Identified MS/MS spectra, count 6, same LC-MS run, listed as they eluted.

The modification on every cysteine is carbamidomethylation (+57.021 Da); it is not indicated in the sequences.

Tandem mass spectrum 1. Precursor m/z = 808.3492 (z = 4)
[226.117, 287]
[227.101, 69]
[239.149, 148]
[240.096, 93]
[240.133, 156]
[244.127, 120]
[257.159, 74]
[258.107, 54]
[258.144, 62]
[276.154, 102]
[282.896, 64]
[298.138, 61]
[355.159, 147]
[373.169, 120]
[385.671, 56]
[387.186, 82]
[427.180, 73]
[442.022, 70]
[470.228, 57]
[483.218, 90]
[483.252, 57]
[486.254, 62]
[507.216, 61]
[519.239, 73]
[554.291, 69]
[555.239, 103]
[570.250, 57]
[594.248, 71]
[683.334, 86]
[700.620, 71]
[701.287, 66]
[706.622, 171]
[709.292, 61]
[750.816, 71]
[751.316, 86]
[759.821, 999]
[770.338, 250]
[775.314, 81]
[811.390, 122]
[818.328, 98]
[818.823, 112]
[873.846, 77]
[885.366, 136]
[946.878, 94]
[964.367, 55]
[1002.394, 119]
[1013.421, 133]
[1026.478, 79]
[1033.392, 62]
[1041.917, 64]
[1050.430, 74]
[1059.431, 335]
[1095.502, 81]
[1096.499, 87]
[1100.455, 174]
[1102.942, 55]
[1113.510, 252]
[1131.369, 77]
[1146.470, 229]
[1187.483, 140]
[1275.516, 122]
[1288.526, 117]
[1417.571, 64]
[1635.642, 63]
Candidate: KQPEAEQQSSPQEQSMETSSGADGGHDQEK
Estimated probability: 99%
Formula: C127H200N40O57S
Bond coverage: 19 of 29
Precursor neutral mass: 3229.368 Da
Peak identities:
226.117  internal-QP
227.101  internal-PE
239.149  b2-H2O
240.096  internal-EQ-H2O
240.133  b2-NH3
257.159  b2
258.107  internal-EQ
258.144  y2-H2O
276.154  y2
298.138  internal-PEA
355.159  internal-QPE
385.671  y7++
387.186  y3-NH3
427.180  internal-PEAE
470.228  b8++
483.218  internal-PQEQ
483.252  b4
507.216  y10++
519.239  y4
554.291  b5
555.239  internal-PEAEQ
570.250  internal-PQEQS
594.248  y12++
683.334  b6
701.287  internal-PQEQSM
706.622  y20+++
709.292  y14++
770.338  y7
811.390  b7
818.328  y16++
818.823  y16++ M+1
873.846  y17-NH3++
885.366  y8
946.878  y18++
1002.394  y19-NH3++
1013.421  y10
1026.478  b9
1050.430  y20-H2O++
1059.431  y20++
1095.502  b10-H2O
1096.499  b10-H2O M+1
1100.455  y11
1102.942  y21++
1113.510  b10
1146.470  y22++
1187.483  y12
1288.526  y13
1417.571  y14
1635.642  y16

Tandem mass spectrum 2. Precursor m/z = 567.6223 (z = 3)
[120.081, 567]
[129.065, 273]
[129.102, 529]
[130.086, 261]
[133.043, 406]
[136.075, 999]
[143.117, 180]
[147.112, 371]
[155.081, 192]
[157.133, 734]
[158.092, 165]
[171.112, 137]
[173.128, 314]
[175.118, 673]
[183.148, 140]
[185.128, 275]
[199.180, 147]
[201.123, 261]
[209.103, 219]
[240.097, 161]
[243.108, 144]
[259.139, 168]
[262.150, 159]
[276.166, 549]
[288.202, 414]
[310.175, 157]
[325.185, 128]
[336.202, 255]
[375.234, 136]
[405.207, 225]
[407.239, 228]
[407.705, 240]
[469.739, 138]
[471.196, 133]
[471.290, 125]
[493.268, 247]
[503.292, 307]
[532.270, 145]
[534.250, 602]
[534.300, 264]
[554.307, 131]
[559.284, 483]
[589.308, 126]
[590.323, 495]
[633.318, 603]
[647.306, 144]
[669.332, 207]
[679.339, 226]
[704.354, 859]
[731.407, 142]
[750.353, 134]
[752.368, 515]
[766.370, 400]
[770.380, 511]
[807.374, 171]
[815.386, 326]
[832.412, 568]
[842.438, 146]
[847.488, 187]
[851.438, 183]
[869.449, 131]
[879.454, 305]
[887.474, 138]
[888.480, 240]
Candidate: VVHAFDTVQAVEETR
Estimated probability: 99%
Formula: C74H117N21O25
Bond coverage: 12 of 14
Precursor neutral mass: 1699.845 Da
Peak identities:
120.081  imm. F
143.117  internal-AV-CO
158.092  y1-NH3
171.112  internal-AV
173.128  internal-TV-CO
175.118  y1
201.123  internal-TV
209.103  internal-HA
259.139  y2-NH3
276.166  y2
336.202  b3
405.207  y3
407.239  b4
407.705  y7-H2O++
471.196  internal-HAFD
534.250  y4
554.307  b5
633.318  y5
669.332  b6
704.354  y6
752.368  b7-H2O
770.380  b7
815.386  y7-NH3
832.412  y7
851.438  b8-H2O
869.449  b8
Likely interfering peptide: QQLSFEIDR (2+, m/z 568.29): y4 532.270, y5 679.339, y6 766.370, y7 879.454

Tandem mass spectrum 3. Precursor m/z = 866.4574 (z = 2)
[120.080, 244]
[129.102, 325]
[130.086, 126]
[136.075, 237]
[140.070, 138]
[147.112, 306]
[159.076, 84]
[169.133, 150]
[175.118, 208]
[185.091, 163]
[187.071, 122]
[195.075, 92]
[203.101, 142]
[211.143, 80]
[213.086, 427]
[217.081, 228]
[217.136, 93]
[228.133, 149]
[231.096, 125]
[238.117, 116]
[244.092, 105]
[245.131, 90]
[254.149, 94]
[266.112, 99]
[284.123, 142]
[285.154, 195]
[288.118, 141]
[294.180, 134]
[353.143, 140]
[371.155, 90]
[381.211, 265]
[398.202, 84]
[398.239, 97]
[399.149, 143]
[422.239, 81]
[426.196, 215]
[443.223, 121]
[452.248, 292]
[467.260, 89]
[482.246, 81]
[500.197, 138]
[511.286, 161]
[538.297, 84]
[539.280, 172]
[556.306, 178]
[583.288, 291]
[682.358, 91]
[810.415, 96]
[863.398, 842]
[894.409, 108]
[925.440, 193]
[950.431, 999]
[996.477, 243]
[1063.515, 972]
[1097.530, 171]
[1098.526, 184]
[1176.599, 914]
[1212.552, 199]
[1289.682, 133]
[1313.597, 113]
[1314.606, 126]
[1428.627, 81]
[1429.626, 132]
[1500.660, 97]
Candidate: ASIGNIILSPSTSGQMR
Estimated probability: 90%
Formula: C72H126N22O25S
Bond coverage: 7 of 16
Precursor neutral mass: 1730.900 Da
Peak identities:
159.076  b2
175.118  y1
254.149  b3-H2O
285.154  internal-IGN
398.239  internal-IGNI
426.196  b5-NH3
443.223  b5
538.297  b6-H2O
539.280  b6-NH3
556.306  b6
863.398  y8
950.431  y9
1063.515  y10
1176.599  y11
1289.682  y12
Likely interfering peptide: ETADTDTADQVMASFK (2+, m/z 865.38): y1 147.112, b2 231.096, y2 294.180, y3 381.211, y4 452.248, y5 583.288, y6 682.358, y7 810.415, y8 925.440, y9 996.477, y10 1097.530, y11 1212.552, y12 1313.597, y13 1428.627

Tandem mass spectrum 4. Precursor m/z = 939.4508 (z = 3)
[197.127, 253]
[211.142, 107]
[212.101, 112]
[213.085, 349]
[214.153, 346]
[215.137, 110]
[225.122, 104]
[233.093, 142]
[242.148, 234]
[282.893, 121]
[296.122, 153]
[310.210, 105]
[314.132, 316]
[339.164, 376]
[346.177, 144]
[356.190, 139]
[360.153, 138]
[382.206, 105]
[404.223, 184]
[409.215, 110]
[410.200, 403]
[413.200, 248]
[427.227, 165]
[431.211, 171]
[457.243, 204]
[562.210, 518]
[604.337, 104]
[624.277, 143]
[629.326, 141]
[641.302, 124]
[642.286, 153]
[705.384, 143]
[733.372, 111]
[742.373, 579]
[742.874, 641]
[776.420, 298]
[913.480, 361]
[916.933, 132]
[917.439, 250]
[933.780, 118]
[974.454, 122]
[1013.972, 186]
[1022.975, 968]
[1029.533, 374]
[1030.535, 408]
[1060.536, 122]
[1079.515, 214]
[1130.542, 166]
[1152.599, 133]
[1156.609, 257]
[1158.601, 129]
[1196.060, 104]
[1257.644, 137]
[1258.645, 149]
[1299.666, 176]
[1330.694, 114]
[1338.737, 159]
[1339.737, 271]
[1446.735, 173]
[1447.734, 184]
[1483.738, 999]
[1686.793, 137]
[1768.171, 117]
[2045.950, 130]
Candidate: QLNAMTLPDFSDPETGSVHATSIAASR
Estimated probability: 90%
Formula: C119H190N34O43S
Bond coverage: 15 of 26
Precursor neutral mass: 2815.331 Da
Peak identities:
197.127  internal-TL-H2O
211.142  internal-LP
213.085  internal-PD
214.153  a2
215.137  internal-TL
225.122  b2-NH3
233.093  internal-MT
242.148  b2
339.164  b3-NH3
346.177  internal-MTL
356.190  b3
360.153  internal-PDF
404.223  y4
409.215  b4-H2O
410.200  b4-NH3
427.227  b4
457.243  y9++
562.210  internal-PDFSD
604.337  y6
629.326  y13++
641.302  b6-H2O
642.286  b6-NH3
705.384  y7
733.372  y15-H2O++
742.373  y15++
742.874  y15++ M+1
776.420  y8
913.480  y9
916.933  y18++
917.439  y18++ M+1
933.780  prec-NH3+++
974.454  y19++
1013.972  y20-H2O++
1022.975  y20++
1079.515  y21++
1156.609  y12
1257.644  y13
1258.645  y13 M+1
1483.738  y15

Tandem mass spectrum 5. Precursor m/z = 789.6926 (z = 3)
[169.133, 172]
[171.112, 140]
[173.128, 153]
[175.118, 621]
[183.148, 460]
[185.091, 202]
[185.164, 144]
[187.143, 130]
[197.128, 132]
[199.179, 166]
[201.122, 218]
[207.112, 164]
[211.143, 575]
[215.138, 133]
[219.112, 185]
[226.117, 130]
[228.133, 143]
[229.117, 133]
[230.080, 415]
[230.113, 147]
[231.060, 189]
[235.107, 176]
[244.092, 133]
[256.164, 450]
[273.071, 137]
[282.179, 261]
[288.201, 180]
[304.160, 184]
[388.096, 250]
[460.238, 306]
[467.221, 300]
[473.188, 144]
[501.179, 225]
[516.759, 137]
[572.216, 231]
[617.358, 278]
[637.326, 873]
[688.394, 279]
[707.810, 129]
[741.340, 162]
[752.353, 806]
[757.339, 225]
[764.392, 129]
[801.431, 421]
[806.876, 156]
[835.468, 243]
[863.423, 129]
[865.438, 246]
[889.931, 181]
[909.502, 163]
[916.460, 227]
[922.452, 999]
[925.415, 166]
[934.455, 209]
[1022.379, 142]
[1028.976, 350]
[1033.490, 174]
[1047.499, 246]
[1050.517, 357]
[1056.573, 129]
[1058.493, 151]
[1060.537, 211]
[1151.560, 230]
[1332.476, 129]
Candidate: YM[+15.9949]YDNRENDDISFATLVER
Estimated probability: 90%
Formula: C101H151N27O37S
Bond coverage: 8 of 18
Precursor neutral mass: 2366.056 Da
Peak identities:
175.118  y1
304.160  y2
617.358  y5
688.394  y6
835.468  y7
889.931  y15++
1028.976  y17++
1332.476  b10

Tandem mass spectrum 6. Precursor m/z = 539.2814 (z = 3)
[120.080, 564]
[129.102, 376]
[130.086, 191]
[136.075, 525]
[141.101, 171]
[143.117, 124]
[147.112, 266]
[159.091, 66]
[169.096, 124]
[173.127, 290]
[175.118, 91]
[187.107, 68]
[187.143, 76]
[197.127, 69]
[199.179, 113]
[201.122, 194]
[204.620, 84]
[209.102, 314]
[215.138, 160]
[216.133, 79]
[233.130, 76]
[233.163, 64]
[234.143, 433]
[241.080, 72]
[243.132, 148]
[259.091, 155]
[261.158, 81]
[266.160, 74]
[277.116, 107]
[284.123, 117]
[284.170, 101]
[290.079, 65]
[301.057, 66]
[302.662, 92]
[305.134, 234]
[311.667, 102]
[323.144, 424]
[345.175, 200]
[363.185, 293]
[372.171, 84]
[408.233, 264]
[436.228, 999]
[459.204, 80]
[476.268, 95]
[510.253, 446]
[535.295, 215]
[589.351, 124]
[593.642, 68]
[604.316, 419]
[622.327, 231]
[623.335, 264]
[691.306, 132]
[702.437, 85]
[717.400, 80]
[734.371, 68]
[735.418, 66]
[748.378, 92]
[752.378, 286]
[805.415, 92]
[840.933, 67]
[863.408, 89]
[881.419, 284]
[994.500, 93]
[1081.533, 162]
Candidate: HANIVSLEEIFESK
Estimated probability: 99%
Formula: C72H114N18O24
Bond coverage: 12 of 13
Precursor neutral mass: 1614.822 Da
Peak identities:
120.080  imm. F
129.102  y1-H2O
130.086  y1-NH3
147.112  y1
169.096  internal-VS-H2O
173.127  internal-SL-CO
187.107  internal-VS
201.122  internal-SL
209.102  b2
215.138  internal-LE-CO
216.133  y2-H2O
233.163  internal-IF-CO
234.143  y2
241.080  internal-EE-H2O
243.132  internal-LE
259.091  internal-EE
261.158  internal-IF
277.116  internal-FE
302.662  b6-H2O++
305.134  b3-H2O
311.667  b6++
323.144  b3
345.175  y3-H2O
363.185  y3
372.171  internal-LEE
408.233  a4
436.228  b4
459.204  internal-SLEE
510.253  y4
535.295  b5
604.316  b6-H2O
622.327  b6
623.335  y5
717.400  b7-H2O
734.371  y6-H2O
752.378  y6
863.408  y7-H2O
881.419  y7
994.500  y8
1081.533  y9

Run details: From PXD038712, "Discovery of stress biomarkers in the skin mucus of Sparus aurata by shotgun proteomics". Taxonomy: Sparus aurata. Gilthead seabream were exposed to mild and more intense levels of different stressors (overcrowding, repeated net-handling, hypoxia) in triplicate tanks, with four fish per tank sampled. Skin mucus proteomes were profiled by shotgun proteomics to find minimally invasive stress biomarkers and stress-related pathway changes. Recorded for this sample: material: skin mucus; treatment: hypoxia. Digestion enzyme: trypsin. Acquisition instrument: Q Exactive.